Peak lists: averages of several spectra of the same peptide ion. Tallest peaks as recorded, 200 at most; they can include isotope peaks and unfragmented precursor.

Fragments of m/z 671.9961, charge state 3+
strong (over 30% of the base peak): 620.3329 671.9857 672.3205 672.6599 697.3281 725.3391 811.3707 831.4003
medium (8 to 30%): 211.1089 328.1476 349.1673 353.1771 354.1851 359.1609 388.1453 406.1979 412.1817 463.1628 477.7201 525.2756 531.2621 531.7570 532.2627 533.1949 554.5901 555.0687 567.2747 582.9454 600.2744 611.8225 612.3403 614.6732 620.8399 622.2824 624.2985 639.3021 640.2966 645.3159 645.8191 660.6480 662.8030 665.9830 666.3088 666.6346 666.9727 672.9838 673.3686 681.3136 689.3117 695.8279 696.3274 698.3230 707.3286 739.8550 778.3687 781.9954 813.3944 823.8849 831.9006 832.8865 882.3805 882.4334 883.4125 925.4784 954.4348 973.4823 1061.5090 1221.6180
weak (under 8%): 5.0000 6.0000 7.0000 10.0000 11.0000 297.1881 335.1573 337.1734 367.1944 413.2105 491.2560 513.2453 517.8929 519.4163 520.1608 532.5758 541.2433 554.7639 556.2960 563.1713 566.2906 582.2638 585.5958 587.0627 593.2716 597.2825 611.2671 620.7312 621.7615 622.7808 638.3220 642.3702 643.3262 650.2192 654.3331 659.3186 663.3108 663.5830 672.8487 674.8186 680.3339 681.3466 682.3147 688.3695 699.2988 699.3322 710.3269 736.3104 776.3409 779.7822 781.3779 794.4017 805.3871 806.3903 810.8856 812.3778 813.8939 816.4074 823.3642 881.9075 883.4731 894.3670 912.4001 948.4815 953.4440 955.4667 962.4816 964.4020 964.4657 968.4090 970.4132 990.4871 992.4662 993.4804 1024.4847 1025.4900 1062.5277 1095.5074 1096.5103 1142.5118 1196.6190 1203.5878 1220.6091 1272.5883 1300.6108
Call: PGPTPSSTPPAAAANPSHNSR, probability 0.99
Modified residues: none
Calculated mass: 2012.9664 Da
Explained intensity: 48%
Backbone bonds with an ion: 11 of 20
Order not fixed by the main ion series: P1-P3, P5-S7, H18-R21
Peaks accounted for:
349.17 y6^2+
353.18 b4
354.19 b4 M+1
359.16 y3-NH3
367.19 int(TPPA)
406.20 y7^2+
513.25 y4
567.27 int(PSSTPP)
582.26 y5-H2O
600.27 y5
624.30 b7
645.32 y13^2+
645.82 y13^2+ M+1
665.98 parent-H2O^3+
666.31 parent-NH3^3+
666.63 parent-NH3^3+ M+1
666.97 parent-NH3^3+ M+2
671.99 parent^3+
672.32 parent^3+ M+1
672.66 parent^3+ M+2
672.98 parent^3+ M+3
695.83 y14^2+
696.33 y14^2+ M+1
697.33 y6
698.32 y6 M+1
699.33 y6 M+2
707.33 b8-H2O
725.34 b8
810.89 b18-H2O^2+
811.37 y7
812.38 y7 M+1
831.40 y17^2+
831.90 y17^2+ M+1
881.91 y18^2+
953.44 y9
962.48 a11
990.49 b11
1024.48 y10
1025.49 y10 M+1
1061.51 b12
1062.53 b12 M+1
1095.51 y11
1203.59 b14
1272.59 y13-NH3
1300.61 b15-NH3

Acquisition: Source species: Zea mays. The peptide ions were fragmented by CID.